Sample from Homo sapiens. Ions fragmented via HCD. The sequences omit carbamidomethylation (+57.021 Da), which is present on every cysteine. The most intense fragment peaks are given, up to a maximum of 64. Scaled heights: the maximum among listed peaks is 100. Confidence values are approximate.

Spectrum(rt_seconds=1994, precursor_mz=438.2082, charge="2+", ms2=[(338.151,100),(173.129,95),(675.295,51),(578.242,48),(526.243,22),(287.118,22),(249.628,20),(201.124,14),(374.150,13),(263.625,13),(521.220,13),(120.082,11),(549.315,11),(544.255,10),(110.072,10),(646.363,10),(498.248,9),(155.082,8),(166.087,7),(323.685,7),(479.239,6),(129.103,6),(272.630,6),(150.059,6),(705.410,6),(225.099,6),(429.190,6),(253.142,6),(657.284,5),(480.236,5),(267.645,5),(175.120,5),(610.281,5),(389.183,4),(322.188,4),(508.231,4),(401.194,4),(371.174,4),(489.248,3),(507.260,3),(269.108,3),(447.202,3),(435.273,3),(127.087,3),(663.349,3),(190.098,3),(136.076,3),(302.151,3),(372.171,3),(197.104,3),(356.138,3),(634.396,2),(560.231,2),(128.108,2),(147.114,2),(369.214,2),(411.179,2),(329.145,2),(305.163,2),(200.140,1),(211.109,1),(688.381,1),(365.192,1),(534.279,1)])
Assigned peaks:
  338.151 y6++
  173.129 a2
  675.295 y6
  578.242 y5
  526.243 PGFSH internal
  287.118 y2
  201.124 b2
  374.150 y3
  521.220 y4
  120.082 imm. F
  110.072 imm. H
  155.082 PG internal
  150.059 y1
  225.099 SH internal
  429.190 GFSH internal
  657.284 y6-H2O
  389.183 PGFS internal
  269.108 y2-H2O
  127.087 PG-CO internal
  302.151 PGF internal
  372.171 FSH internal
  197.104 SH-CO internal
  356.138 y3-H2O
  560.231 y5-H2O
  329.145 y6-H2O++
Peptide matches:
#1 SLPGFSHM (99%)
PTMs: none
Chemical formula: C39H58N10O11S
Monoisotopic mass: 874.4007 Da
Intensity explained: 70%
Source protein: Apolipoprotein F (APOF, Q13790)
Probably mixed in: KYNTVGVNIFR/3 at m/z 437.58, with y1 175.120, y2 322.188, y3 435.273, b4 507.260, y4 549.315, b6 663.349, y6 705.410